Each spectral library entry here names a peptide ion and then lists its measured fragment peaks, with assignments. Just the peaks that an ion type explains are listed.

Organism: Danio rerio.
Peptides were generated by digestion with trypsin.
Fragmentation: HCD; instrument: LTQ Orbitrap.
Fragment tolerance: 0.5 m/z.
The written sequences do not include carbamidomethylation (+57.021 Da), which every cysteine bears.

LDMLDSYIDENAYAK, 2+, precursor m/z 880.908
129.17; 90 "y(1)-H2O"
136.14; 134 "immonium Y"
147.26; 135 "y(1)"
201.26; 127 "a(2) or y(2)-NH3"
229.13; 383 "b(2)"
332.18; 93 "a(3)"
360.13; 725 "b(3)"
361.25; 147 "b(3)+i"
381.22; 190 "y(3)"
445.18; 126 "a(4)"
566.32; 218 "y(5)"
588.25; 118 "b(5)"
695.36; 217 "y(6)"
810.30; 524 "y(7)"
811.45; 176 "y(7)+i"
838.23; 180 "b(7)"
923.33; 524 "y(8)"
924.42; 147 "y(8)+i"
1086.51; 477 "y(9)"
1087.57; 171 "y(9)+i"
1155.53; 56 "y(10)-H2O"
1173.51; 603 "y(10)"
1174.50; 304 "y(10)+i"
1271.53; 114 "y(11)-NH3"
1288.57; 999 "y(11)"
1289.56; 501 "y(11)+i"
1291.56; 80 "b(11)-H2O"
1309.66; 47 "b(11)"
1401.62; 310 "y(12)"
1402.79; 83 "y(12)+i"
1647.63; 39 "y(14)"
Assignment confidence: 0.99

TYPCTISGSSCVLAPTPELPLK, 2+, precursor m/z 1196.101
247.05; 159 "b(2)-H2O"
265.03; 139 "b(2)"
357.27; 688 "y(3)"
504.30; 56 "b(4)-H2O"
696.46; 307 "y(6)"
894.46; 999 "y(8)"
895.56; 344 "y(8)+i"
965.57; 638 "y(9)"
966.54; 197 "y(9)+i"
967.44; 256 "b(9)"
1064.06; 259 "y(20)²⁺"
1078.67; 410 "y(10)"
1337.72; 196 "y(12)"
1511.99; 55 "y(14)"
1568.87; 103 "y(15)"
1655.79; 278 "y(16)"
1695.84; 77 "b(16)"
1768.85; 67 "y(17)"
Assignment confidence: 0.99

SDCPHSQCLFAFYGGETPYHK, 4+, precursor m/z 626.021
120.21; 171 "immonium F"
136.13; 999 "immonium Y"
203.08; 187 "b(2)"
323.21; 65 "y(5)²⁺"
416.33; 140 "y(7)²⁺"
526.29; 203 "y(4)-H2O or y(9)²⁺"
544.29; 213 "y(4)"
599.94; 215 "y(10)²⁺"
652.31; 155 "b(11)²⁺"
708.98; 112 "y(12)²⁺"
774.44; 101 "y(6)"
888.39; 470 "y(8)"
889.34; 220 "y(8)+i"
972.39; 160 "b(8)"
973.25; 86 "b(8)+i"
1051.58; 188 "y(9)"
1085.47; 67 "b(9)"
1232.54; 29 "b(10)"
1251.52; 28 "y(11)-H2O"
1269.64; 41 "y(11)"
1303.59; 48 "b(11)"
1304.49; 46 "b(11)+i"
Assignment confidence: 0.99

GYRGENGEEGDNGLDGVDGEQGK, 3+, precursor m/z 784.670
136.09; 180 "immonium Y"
147.13; 54 "y(1)"
204.09; 167 "y(2)"
315.11; 93 "y(3)-NH3"
332.27; 249 "y(3)"
452.96; 186 "y(9)²⁺"
461.10; 224 "y(4)"
518.21; 303 "y(5)"
633.38; 865 "y(6)"
789.34; 675 "y(8)"
790.33; 429 "y(8)+i"
863.31; 518 "b(8)"
864.50; 87 "b(8)+i"
904.39; 999 "y(9)"
905.37; 455 "y(9)+i"
992.48; 173 "b(9)"
1074.53; 163 "y(11)"
1360.62; 102 "y(14)"
1420.63; 43 "a(14)"
Assignment confidence: 0.99

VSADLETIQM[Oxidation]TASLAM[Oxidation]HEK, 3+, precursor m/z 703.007
147.18; 389 "y(1)"
159.04; 946 "a(2)"
187.17; 475 "b(2)"
240.19; 418 "b(3)-H2O"
373.16; 220 "b(4)"
566.87; 351 "y(10)-H2O²⁺"
631.35; 663 "y(5)"
747.15; 525 "y(13)²⁺"
774.41; 470 "b(15)²⁺"
831.45; 568 "y(7)"
902.49; 562 "y(8)"
1003.54; 399 "y(9)"
1004.63; 999 "y(18)²⁺"
1150.50; 472 "y(10)"
1151.43; 176 "y(10)+i"
1278.57; 438 "y(11)"
1279.55; 397 "y(11)+i"
1391.69; 217 "y(12)"
Assignment confidence: 0.99